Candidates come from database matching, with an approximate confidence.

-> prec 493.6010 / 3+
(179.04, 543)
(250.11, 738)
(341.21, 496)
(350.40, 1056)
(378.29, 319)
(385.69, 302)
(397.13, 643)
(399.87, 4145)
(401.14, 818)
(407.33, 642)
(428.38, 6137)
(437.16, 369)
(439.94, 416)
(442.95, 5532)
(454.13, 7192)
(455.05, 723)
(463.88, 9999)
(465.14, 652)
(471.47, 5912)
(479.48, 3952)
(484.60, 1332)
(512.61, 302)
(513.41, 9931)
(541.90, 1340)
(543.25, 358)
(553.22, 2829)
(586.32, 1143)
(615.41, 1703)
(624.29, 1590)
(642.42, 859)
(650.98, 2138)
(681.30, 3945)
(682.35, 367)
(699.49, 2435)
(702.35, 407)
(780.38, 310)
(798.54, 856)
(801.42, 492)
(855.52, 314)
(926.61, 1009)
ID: (+229.16)-ITVVGVGAVGM(+15.99)AC(+57.02) [high]
Formula: C60[13C]4H112N15[15N]O19S2
Mass error: -1.6 ppm
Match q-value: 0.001
Source protein: L-lactate dehydrogenase A chain (LDHA, P00338)
Location: 23-35
Precursor neutral mass: 1477.781 Da
Cleavage: one end was not made by the enzyme
Residues the ladder does not order: I1-V3
Annotation:
mz,ion
179.04,y1
250.11,y2
350.40,b5²⁺
397.13,y3
399.87,b6²⁺
428.38,b7²⁺
454.13,y4
455.05,y4 iso1
463.88,b8²⁺
513.41,b9²⁺
541.90,b10²⁺
543.25,b3
553.22,y5
615.41,b11²⁺
624.29,y6
642.42,b4
650.98,b12²⁺
681.30,y7
682.35,y7 iso1
699.49,b5
780.38,y8
798.54,b6
855.52,b7
926.61,b8

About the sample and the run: The sample is from Homo sapiens. Recorded for this sample: fraction: 18. Proteins were proteolysed with trypsin. Instrument: Orbitrap Fusion Lumos, CID. Fragment masses are of low resolution, good to about 0.5 m/z.